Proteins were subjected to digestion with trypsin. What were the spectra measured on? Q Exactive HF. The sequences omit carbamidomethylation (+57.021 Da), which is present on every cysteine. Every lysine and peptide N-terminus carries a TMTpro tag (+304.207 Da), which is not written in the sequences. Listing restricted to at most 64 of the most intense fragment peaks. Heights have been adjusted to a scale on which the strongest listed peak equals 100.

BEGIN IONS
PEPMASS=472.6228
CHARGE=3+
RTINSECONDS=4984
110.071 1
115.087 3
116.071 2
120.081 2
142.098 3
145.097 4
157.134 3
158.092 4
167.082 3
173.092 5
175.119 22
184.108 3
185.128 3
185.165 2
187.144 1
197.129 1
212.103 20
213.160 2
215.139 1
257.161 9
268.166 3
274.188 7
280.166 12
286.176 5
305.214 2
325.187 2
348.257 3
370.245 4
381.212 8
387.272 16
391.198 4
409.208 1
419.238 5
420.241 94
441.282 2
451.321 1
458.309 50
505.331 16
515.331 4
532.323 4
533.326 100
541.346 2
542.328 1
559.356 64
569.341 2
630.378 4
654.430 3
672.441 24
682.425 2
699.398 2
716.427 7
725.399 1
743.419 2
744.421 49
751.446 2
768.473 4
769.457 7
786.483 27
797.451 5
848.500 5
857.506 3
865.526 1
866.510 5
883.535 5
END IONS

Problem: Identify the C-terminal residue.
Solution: Arginine [R].

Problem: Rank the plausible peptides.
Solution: DIPNLTALVR (prob. 0.99)

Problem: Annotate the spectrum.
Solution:
175.12 y1
274.19 y2
387.27 y3
458.31 y4
559.36 y5
672.44 y6
786.48 y7
883.54 y8
420.24 b1
533.33 b2
630.38 b3
744.42 b4
857.51 b5
158.09 y1-NH3
257.16 y2-NH3
370.25 y3-NH3
441.28 y4-NH3
541.35 y5-H2O
542.33 y5-NH3
654.43 y6-H2O
768.47 y7-H2O
769.46 y7-NH3
865.53 y8-H2O
866.51 y8-NH3
505.33 a2
716.43 a4
145.10 int TA-CO
157.13 int AL-CO
173.09 int TA
184.11 int PN-CO
185.13 int AL
185.17 int LV-CO
187.14 int LT-CO
197.13 int LT-H2O
212.10 int PN
213.16 int LV
215.14 int LT
268.17 int LTA-H2O
286.18 int LTA
325.19 int IPN
305.21 tag ion

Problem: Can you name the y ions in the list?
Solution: y1, y2, y3, y4, y5, y6, y7 and y8.